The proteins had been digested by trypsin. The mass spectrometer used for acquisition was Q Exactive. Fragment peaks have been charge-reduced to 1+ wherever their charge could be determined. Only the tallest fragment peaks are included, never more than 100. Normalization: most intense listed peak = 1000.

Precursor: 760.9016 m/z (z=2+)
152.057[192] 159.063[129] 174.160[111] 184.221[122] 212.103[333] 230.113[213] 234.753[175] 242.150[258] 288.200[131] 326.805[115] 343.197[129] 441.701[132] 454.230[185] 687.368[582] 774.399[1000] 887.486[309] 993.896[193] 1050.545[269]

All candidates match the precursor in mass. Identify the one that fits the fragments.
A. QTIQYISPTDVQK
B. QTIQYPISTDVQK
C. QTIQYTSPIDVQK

Option A, QTIQYISPTDVQK. How many b and y ions does each candidate match? 6 for A, 4 for B and 4 for C.

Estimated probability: 99%
Fragment ions:
  212.103 b2-H2O
  230.113 b2
  242.150 internal IQ
  343.197 b3
  454.230 b4-NH3
  687.368 y6
  774.399 y7
  887.486 y8
  1050.545 y9